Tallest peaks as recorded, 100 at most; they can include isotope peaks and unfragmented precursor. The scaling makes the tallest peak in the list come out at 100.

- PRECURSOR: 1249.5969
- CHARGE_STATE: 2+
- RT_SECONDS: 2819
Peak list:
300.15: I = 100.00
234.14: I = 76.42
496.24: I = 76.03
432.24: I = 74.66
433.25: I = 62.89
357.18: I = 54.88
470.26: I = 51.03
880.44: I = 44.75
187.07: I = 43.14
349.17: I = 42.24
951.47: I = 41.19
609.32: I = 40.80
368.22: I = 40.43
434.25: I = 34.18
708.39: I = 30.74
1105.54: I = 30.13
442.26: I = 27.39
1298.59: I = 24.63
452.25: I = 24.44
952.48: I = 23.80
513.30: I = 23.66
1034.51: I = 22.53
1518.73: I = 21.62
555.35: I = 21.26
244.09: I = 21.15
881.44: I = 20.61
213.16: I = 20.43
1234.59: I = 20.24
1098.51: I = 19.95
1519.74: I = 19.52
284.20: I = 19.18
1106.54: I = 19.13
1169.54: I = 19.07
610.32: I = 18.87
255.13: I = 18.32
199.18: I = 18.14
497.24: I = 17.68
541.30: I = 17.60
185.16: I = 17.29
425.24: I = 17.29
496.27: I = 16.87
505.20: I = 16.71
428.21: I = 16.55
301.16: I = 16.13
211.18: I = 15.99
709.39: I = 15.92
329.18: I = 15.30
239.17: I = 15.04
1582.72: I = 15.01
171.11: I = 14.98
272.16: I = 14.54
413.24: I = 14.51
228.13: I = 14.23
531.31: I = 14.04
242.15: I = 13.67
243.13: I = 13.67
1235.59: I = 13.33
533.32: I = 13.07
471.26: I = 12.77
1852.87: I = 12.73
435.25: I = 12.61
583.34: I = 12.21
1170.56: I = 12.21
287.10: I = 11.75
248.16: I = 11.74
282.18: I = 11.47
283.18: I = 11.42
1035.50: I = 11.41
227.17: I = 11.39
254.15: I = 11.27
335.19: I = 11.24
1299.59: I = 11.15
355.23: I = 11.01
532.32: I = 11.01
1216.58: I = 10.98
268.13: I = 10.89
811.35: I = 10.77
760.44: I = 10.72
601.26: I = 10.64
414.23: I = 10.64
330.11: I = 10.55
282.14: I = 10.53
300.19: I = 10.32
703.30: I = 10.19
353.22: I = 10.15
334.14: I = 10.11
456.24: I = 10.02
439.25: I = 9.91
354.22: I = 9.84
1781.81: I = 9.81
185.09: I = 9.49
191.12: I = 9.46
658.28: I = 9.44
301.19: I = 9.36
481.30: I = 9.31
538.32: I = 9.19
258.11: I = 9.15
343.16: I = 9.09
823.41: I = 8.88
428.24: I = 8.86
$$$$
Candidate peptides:
1. GELIGIAFDGNIEAM(+15.99)AGDVIFDSK (0.99)
Mods: oxidation on M15
Elemental formula: C110H172N26O38S
Calculated monoisotopic mass: 2497.2047 Da
Precursor mass error: -10.2 ppm
Cleavages seen: 16 of 23
Source protein: Dipeptidyl-peptidase (Fjoh_0416, A5FMW8)
Residues: 658-681
What each peak is: 171.11: IG internal; 185.16: VI-28 internal; 187.07: b2; 199.18: LI-28 internal; 213.16: VI internal; 227.17: LI internal; 228.13: NI internal; 234.14: y2; 242.15: GIA internal; 243.13: EL internal; 244.09: AGD internal; 272.16: a3; 282.14: b3-18; 284.20: LIG internal; 287.10: DGN internal; 300.15: b3; 301.16: b3 isotope; 334.14: AFD internal; 343.16: AGDV internal; 349.17: y3; 355.23: IGIA internal; 357.18: NIE internal; 413.24: b4; 428.21: NIEA internal; 442.26: a5; 452.25: b5-18; 470.26: b5; 471.26: b5 isotope; 496.24: y4; 497.24: y4 isotope; 555.35: a6; 583.34: b6; 609.32: y5; 610.32: y5 isotope; 708.39: y6; 709.39: y6 isotope; 823.41: y7; 880.44: y8; 881.44: y8 isotope; 951.47: y9; 952.48: y9 isotope; 1034.51: y10-64; 1035.50: y10-64 isotope; 1098.51: y10; 1105.54: y11-64; 1106.54: y11-64 isotope; 1169.54: y11; 1234.59: y12-64; 1235.59: y12-64 isotope; 1298.59: y12; 1299.59: y12 isotope; 1518.73: y15-64; 1519.74: y15-64 isotope

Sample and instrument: The sample originates from Flavobacterium johnsoniae UW101. Sample conditions: strain: UW101; material: soluble fraction; extract: SDS-PAGE gel bands, trypsin digest. Peptides were produced with trypsin as the protease. The instrument used was Orbitrap Fusion Lumos.